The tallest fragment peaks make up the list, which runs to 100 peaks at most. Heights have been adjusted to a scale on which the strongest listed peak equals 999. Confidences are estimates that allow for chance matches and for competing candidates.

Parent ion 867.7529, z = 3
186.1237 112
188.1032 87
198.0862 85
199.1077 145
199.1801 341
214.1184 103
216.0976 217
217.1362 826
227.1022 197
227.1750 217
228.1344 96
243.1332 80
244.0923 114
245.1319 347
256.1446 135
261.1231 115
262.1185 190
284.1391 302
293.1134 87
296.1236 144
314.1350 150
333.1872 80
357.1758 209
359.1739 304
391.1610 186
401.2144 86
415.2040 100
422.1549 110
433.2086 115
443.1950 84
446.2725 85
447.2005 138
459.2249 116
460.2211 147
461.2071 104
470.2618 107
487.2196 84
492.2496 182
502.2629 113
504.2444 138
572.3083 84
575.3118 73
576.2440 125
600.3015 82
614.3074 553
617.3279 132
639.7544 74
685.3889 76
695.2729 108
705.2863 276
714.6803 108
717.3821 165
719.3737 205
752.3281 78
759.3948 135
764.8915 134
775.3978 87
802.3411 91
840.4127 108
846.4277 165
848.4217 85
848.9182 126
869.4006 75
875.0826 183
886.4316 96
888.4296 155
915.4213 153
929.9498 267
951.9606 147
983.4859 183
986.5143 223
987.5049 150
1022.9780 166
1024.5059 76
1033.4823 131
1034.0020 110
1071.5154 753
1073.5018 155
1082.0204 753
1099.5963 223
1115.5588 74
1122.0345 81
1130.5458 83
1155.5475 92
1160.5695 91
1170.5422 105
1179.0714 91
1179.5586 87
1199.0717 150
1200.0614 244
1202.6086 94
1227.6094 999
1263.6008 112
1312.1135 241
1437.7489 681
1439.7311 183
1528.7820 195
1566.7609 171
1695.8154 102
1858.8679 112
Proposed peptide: MINTPWYEEPIPFHEAAEIGTR
Estimated confidence: confident
Close rivals: none found
Elemental formula: C119H173N29O35S; Precursor error: -0.0 ppm; Matched intensity: 55%; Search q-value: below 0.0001; Source protein: Stage IV sporulation protein A (BATR1942_09270, A0ABM5LYL6); Species: Bacillus atrophaeus; Observed mass: 2600.237 Da
Matched peaks: 188.1032 = internal-NT-28; 198.0862 = internal-NT-18; 199.1077 = internal-TP; 216.0976 = internal-NT; 217.1362 = a2; 227.1022 = internal-EP; 228.1344 = internal-IN; 243.1332 = internal-EI; 245.1319 = b2; 256.1446 = internal-PW-28; 284.1391 = internal-PW; 293.1134 = internal-YE; 333.1872 = y3; 359.1739 = b3; 415.2040 = y8-17(2+); 422.1549 = internal-YEE; 443.1950 = b4-17; 446.2725 = y4; 447.2005 = internal-PWY; 460.2211 = b4; 492.2496 = y9(2+); 575.3118 = y5; 576.2440 = internal-PWYE; 614.3074 = y11(2+); 705.2863 = internal-PWYEE; 717.3821 = y7; 719.3737 = y13(2+); 775.3978 = y14-17(2+); 802.3411 = internal-PWYEEP; 846.4277 = y8; 848.4217 = y15(2+); 848.9182 = y15(2+) 13C; 869.4006 = b14-18(2+); 929.9498 = y16(2+); 983.4859 = y9; 1022.9780 = y17(2+); 1071.5154 = y18(2+); 1122.0345 = y19(2+); 1130.5458 = y10; 1170.5422 = y20-17(2+); 1179.0714 = y20(2+); 1227.6094 = y11; 1437.7489 = y13; 1566.7609 = y14; 1695.8154 = y15; 1858.8679 = y16

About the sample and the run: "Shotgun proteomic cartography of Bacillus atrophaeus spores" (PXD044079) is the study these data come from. Sample organism: Bacillus atrophaeus ATCC 9372. Conditions of this sample: strain: ATCC 9372; material: spores; extract: SDS-PAGE single band, trypsin digest. Digestion was done with trypsin. Data were collected on Q Exactive HF.